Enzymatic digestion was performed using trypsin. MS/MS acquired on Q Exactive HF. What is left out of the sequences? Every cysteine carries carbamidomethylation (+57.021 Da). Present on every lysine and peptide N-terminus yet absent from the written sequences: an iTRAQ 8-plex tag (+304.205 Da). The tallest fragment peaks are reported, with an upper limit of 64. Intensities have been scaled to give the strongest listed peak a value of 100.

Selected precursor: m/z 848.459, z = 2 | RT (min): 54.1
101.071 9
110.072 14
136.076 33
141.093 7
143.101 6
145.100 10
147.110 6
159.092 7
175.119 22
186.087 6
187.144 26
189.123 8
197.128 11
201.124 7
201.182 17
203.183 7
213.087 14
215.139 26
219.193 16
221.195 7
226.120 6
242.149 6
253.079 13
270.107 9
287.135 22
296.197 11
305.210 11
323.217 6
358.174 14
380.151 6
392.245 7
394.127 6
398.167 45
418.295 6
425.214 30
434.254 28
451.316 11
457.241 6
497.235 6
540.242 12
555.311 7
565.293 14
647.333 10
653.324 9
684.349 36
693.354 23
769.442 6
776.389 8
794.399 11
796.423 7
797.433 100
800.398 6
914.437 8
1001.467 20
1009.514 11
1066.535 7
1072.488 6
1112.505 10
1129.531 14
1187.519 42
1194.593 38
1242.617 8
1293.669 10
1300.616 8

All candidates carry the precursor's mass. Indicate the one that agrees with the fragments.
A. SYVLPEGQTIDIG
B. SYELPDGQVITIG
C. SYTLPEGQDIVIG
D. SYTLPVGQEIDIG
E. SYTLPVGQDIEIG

B; SYELPDGQVITIG. b and y ions matched to peaks: 3 for A, 9 for B, 4 for C, 4 for D and 4 for E.

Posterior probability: 99%
Ions assigned: 101.071 [Imm-Q]; 136.076 [Imm-Y]; 189.123 [y2]; 270.107 [int(PDG)]; 305.210 [intact tag]; 392.245 [b1]; 398.167 [int(PDGQ)]; 497.235 [int(PDGQV)]; 555.311 [b2]; 684.349 [b3]; 769.442 [a4]; 797.433 [b4]; 1009.514 [b6]; 1066.535 [b7]; 1194.593 [b8]; 1293.669 [b9]